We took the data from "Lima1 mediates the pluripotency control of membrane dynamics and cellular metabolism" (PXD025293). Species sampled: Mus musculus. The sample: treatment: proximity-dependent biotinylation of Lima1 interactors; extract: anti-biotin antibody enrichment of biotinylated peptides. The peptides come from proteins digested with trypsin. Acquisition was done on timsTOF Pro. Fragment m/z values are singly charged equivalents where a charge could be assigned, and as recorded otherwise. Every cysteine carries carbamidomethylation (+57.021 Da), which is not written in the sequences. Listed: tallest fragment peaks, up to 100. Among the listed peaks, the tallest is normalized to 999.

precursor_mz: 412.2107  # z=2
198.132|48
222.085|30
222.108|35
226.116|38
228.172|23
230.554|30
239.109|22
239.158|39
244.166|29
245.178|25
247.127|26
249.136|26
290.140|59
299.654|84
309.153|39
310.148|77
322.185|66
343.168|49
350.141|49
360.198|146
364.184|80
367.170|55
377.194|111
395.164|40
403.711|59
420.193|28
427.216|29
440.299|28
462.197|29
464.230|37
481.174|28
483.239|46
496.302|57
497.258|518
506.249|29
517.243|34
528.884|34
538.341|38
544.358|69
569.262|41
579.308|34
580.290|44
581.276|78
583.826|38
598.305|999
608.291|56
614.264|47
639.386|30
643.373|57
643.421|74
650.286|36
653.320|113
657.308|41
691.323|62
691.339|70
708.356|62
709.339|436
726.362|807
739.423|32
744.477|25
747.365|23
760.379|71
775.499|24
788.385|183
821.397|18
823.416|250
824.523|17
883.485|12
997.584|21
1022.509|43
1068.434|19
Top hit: PQTHANR
Est. probability: 95%
Not ruled out: none in contention
Elemental formula: C33H54N14O11 | Explained intensity: 61% | Bond coverage: 4 of 6 | From protein: Heat shock protein HSP 90-alpha (Hsp90aa1, P07901) | Location: 682-688 | Precursor neutral mass: 822.407 Da | Peptide ends: one end was not made by the enzyme | Order not fixed by the main ion series: A5-R7
Peaks accounted for:
- y3 +ANR, 360.198
- y4 +H, 497.258
- y4^2, 249.136
- y5 +T, 598.305
- y5^2, 299.654
- y6 +Q, 726.362
- b2 +PQ, 226.116
- b4 +TH, 464.230
- y3-NH3, 343.168
- y5-H2O, 580.290
- y5-NH3, 581.276
- y6-H2O, 708.356
- y6-NH3, 709.339
- b3-H2O, 309.153
- b5-H2O, 517.243
- precursor, 823.416
- int THA, 310.148
- int QTH, 367.170